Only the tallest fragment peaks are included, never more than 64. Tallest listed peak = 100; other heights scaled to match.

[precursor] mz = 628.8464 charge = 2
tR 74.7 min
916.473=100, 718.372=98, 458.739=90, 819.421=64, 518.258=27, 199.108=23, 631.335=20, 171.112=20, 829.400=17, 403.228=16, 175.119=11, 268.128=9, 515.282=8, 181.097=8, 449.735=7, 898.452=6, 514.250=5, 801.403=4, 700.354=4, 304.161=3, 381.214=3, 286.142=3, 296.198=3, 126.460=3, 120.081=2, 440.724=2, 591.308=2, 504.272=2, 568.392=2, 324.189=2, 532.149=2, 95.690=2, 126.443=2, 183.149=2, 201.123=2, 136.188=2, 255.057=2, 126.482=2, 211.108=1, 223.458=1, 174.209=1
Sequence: QVLPTSLDVER 0.99
Mass error: +0.8 ppm
Share of listed intensity explained: 91%
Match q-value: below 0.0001
Protein match: Uncharacterized protein (SMACR_06292, A0A8S8ZWH9)
Protein positions: 501-511
Measured neutral mass: 1255.678 Da
Ions assigned: 171.112 [int. PT-CO], 175.119 [y1], 181.097 [int. PT-H2O], 199.108 [int. PT], 201.123 [int. SL], 211.108 [b2-NH3], 268.128 [int. PTS-H2O], 286.142 [int. PTS], 304.161 [y2], 324.189 [b3-NH3], 403.228 [y3], 449.735 [y8-H2O(2+)], 458.739 [y8(2+)], 514.250 [int. PTSLD], 515.282 [y9(2+)], 518.258 [y4], 631.335 [y5], 700.354 [y6-H2O], 718.372 [y6], 801.403 [y7-H2O], 819.421 [y7], 898.452 [y8-H2O], 916.473 [y8]

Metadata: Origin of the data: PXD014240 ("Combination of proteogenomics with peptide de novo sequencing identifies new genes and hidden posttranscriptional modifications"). The sample originates from Sordaria macrospora. Experimental condition: strain: R19027 (wild type); genotype: wild type; genome: PRJNA391581; material: mycelium; time: 7 days; medium: BMM liquid medium; method: trypsin digestion, pH 8. Protease for the digest: trypsin.